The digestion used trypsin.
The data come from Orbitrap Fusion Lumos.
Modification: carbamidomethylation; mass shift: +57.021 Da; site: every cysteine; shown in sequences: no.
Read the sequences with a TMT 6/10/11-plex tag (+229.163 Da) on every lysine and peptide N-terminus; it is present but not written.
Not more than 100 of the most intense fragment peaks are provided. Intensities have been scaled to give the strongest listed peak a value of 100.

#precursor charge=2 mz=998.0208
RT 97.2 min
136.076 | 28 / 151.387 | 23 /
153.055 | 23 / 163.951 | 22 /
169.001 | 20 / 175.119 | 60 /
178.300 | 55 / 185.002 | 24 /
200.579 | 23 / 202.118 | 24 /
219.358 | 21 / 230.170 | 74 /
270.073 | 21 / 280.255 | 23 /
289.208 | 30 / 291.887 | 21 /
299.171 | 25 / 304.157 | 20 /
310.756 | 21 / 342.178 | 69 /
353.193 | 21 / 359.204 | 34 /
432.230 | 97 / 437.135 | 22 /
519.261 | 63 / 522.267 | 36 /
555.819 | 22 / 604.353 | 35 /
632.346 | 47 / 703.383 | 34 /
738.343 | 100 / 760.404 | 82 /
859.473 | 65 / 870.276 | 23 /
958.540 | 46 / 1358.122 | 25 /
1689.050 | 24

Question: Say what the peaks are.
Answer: y1 +R at 175.119; y3 +PS at 359.204; y4 +Y at 522.267; y6 +SE at 738.343; b2 +SD at 432.230; b3 +S at 519.261; b4 +L at 632.346; b5 +A at 703.383; b6 +G at 760.404; b7 +V at 859.473; b8 +V at 958.540; y3-NH3 at 342.178; a1 at 289.208; a4 at 604.353; imm. Y at 136.076; whole tag at 230.170

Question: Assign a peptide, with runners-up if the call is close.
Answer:
1. SDSLAGVVIADSEYPSR 0.99